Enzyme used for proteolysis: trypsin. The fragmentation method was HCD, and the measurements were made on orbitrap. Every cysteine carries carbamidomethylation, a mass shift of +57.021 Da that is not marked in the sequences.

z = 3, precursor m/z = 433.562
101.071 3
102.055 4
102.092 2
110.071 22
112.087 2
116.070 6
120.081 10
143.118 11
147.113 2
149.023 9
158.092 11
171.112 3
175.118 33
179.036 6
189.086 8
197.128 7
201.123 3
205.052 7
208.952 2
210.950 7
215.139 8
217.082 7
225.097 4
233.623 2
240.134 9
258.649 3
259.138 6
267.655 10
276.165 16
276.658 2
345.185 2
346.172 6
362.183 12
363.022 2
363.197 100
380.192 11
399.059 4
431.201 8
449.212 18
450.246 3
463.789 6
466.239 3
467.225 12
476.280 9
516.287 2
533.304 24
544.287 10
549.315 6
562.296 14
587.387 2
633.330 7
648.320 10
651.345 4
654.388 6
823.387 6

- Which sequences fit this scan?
  ELHSIADGLSTR, 99%

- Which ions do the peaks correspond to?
  * 102.06 = a1+
* 110.07 = Imm-H
* 112.09 = Imm-R-NH3
* 143.12 = int GL-CO
* 158.09 = y1-NH3+
* 171.11 = int GL
* 175.12 = y1+
* 189.09 = int ST
* 201.12 = int SI
* 215.14 = a2+
* 225.10 = int HS
* 259.14 = y2-NH3+
* 276.17 = y2+
* 345.19 = y3-H2O+
* 346.17 = y3-NH3+
* 362.18 = b3-H2O+
* 363.20 = y3+
* 380.19 = b3+
* 449.21 = b4-H2O+
* 467.23 = b4+
* 476.28 = y4+
* 533.30 = y5+
* 562.30 = b5-H2O+
* 633.33 = b6-H2O+
* 648.32 = y6+
* 651.35 = b6+
* 823.39 = b8+

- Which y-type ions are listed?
  y1, y2, y3, y4, y5 and y6.